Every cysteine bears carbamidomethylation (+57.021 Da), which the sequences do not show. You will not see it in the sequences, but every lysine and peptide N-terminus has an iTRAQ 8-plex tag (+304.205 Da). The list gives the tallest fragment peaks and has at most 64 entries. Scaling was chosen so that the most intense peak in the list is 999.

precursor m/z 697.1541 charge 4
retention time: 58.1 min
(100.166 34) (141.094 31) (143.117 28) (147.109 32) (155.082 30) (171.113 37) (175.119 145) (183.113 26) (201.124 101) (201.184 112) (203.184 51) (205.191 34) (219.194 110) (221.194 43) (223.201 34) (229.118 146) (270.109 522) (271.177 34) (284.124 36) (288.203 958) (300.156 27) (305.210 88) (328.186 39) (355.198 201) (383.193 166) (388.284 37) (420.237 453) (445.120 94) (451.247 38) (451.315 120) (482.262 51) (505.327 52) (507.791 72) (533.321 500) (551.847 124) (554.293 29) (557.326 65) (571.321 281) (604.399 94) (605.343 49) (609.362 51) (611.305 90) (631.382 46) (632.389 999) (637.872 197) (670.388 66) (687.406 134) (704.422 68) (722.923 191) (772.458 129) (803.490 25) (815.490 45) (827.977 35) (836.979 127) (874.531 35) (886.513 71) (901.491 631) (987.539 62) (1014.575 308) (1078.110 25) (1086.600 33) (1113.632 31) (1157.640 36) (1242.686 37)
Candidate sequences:
- DIVPGDIVEVAVGDKVPADLR: 0.50
- DIVPGDIVEVAVGDKVPADIR: 0.50
Mass alone cannot separate the I and L versions.
Peaks accounted for (best match):
143.117 internal VA-28
155.082 internal PG
171.113 internal VA
175.119 y1
201.124 internal DI-28
229.118 internal DI
270.109 internal PGD
271.177 y2-17
284.124 internal PAD
288.203 y2
300.156 internal EVA
305.210 tag ion
328.186 internal DIV
383.193 internal PGDI
420.237 b1
482.262 internal PGDIV
505.327 a2
533.321 b2
551.847 y7^2+
554.293 y5-17
571.321 y5
604.399 a3
609.362 y8^2+
611.305 internal PGDIVE
632.389 b3
637.872 y9^2+
670.388 y6
687.406 y10^2+
704.422 internal VGDK
722.923 y11^2+
772.458 y12^2+
827.977 y13-18^2+
836.979 y13^2+
886.513 y14^2+
901.491 b6
1014.575 b7
1113.632 b8
1242.686 b9

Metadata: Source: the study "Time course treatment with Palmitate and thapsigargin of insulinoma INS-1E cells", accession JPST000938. In terms of species, the sample is from Rattus rattus. Sample details: material: INS-1E insulinoma cells; strain: INS-1E. Protease used: trypsin. MS2 spectra: HCD, acquired on LTQ Orbitrap Velos.